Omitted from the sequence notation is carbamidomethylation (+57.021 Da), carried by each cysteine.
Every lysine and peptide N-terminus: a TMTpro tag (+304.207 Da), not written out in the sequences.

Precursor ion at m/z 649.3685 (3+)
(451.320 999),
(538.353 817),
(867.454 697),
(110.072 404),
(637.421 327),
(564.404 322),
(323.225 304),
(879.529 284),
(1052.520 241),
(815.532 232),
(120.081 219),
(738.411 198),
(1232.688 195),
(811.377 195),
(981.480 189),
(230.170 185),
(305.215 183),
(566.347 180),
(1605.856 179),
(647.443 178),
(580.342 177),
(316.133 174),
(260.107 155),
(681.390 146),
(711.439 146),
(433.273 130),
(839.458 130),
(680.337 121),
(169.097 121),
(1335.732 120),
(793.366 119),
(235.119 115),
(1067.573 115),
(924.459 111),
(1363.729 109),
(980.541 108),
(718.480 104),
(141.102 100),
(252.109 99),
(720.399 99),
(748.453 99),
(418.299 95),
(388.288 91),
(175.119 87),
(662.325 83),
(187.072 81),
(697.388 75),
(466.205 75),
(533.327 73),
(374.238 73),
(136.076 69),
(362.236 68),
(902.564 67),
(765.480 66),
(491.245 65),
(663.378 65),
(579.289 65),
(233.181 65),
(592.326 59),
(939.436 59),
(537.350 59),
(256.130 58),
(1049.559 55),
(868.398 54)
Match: GAFTGEISPAM(+15.99)IK (prob. 0.99)
Modifications: oxidation on M11
Monoisotopic mass: 1945.0840 Da
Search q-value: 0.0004
Source protein: Triosephosphate isomerase (TPI1, A0A9F2KUS9)
Protein's organism: Python bivittatus
Observed mass: 1945.084 Da
Order not fixed by the main ion series: P9-A10
Fragment annotation: {"y1": 451.320, "y2": 564.404, "y3": 711.439, "y5": 879.529, "b1": 362.236, "b2": 433.273, "b3": 580.342, "b4": 681.390, "b5": 738.411, "b6": 867.454, "b7": 980.541, "b8": 1067.573, "y3-CH4SO": 647.443, "y4-CH4SO": 718.480, "y5-CH4SO": 815.532, "y6-CH4SO": 902.564, "b4-H2O": 663.378, "b5-H2O": 720.399, "b8-H2O": 1049.559, "a6": 839.458, "internal SPA": 256.130, "internal PAM(+15.99)": 316.133, "immonium F": 120.081, "whole tag": 305.215}

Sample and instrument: The specimen is from Python bivittatus. Sample details: material: heart ventricle tissue; mixed: pooled feeding timepoints (TMT multiplex). The proteins underwent trypsin digestion. Spectrometer: Q Exactive HF-X. Peaks come from MaxQuant's processed lists, in which most multiply charged fragments are given as 1+.